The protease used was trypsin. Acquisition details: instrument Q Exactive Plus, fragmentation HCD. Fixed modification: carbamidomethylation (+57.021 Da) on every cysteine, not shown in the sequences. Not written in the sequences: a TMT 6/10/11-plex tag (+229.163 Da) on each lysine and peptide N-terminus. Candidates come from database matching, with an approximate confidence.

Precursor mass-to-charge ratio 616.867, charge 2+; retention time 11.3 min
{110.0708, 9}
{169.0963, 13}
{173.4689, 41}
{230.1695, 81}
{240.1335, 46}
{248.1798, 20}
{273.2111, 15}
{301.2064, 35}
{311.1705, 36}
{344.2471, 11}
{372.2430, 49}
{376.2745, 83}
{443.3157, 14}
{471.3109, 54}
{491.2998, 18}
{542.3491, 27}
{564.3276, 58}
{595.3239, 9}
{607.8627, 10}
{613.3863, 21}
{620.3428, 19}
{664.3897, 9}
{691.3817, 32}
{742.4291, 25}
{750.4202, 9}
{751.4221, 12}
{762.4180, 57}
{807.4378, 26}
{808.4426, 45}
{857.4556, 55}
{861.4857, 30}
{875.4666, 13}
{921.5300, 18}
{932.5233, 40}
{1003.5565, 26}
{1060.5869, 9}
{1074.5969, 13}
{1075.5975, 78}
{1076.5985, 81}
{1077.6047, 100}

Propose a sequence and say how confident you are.
AAVAAEDK
Assignment confidence: very high

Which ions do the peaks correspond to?
y_1 376.2745; y_2 491.2998; y_3 620.3428; y_4 691.3817; y_5 762.4180; y_6 861.4857; y_7 932.5233; b_1 301.2064; b_2 372.2430; b_3 471.3109; b_4 542.3491; b_5 613.3863; b_6 742.4291; b_7 857.4556; a_1 273.2111; a_2 344.2471; a_3 443.3157; parent-H2O^2 607.8627; whole tag 230.1695

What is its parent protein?
Putative RNA-binding protein (CTHT_0013570, G0S1H0, Chaetomium thermophilum), residues 65 to 72.

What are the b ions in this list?
b1, b2, b3, b4, b5, b6 and b7.